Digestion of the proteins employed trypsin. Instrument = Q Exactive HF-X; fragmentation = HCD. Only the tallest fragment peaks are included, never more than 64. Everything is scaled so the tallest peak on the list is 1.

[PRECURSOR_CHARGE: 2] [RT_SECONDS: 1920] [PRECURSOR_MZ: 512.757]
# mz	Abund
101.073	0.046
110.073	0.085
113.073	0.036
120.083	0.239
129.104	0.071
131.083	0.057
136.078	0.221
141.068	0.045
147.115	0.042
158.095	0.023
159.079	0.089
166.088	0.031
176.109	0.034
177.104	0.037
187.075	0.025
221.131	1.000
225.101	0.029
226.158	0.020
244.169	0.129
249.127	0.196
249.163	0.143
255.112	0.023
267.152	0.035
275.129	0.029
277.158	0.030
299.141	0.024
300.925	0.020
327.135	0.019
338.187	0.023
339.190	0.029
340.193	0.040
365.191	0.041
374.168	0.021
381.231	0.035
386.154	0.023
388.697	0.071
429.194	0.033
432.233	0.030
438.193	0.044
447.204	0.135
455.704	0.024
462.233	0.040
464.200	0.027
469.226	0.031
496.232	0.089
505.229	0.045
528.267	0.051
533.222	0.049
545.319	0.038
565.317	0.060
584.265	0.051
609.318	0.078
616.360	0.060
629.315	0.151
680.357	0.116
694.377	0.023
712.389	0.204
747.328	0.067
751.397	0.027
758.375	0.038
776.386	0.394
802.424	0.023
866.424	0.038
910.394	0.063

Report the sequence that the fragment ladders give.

At charge 2+, a precursor m/z of 512.757 gives a neutral mass of 1023.499 Da.

Start at 19.018 (water plus a proton) and follow the y series from the C-terminus:
y1 147.115: +128.097 = K
y2 244.169: +97.054 = P
y3 381.231: +137.062 = H
y4 528.267: +147.036 = M(+15.99)
y5 629.315: +101.048 = T
y6 776.386: +147.071 = F
Gap between the last y ion and the whole peptide (MH+): 248.12 = a mass that would fit F + T

Sequence with mass gaps: [248.12 Da]FTM(ox)HPK.

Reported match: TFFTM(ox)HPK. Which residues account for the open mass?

The gap of 248.12 is TF, calculated 248.116.
The whole peptide comes to 1023.485 Da, against 1023.499 measured.

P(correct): 0.99
Assignments:
y(1): 147.115
y(2): 244.169
y(3): 381.231
y(4): 528.267
y(5): 629.315
y(6): 776.386
y(6)++: 388.697
y(7)++: 462.233
b(2): 249.127
y(1)-H2O: 129.104
y(2)-H2O: 226.158
y(5)-CH4SO: 565.317
y(6)-CH4SO: 712.389
y(6)-H2O: 758.375
a(2): 221.131
TM(ox)H internal: 386.154
FTM(ox)H internal: 533.222
H immonium: 110.073
F immonium: 120.083
Probably co-isolated: GTNAALM(ox)MAK, 2+, precursor 512.26. Ions: b(2) 159.079, y(4) 496.232, y(5) 609.318, y(6) 680.357, y(7) 751.397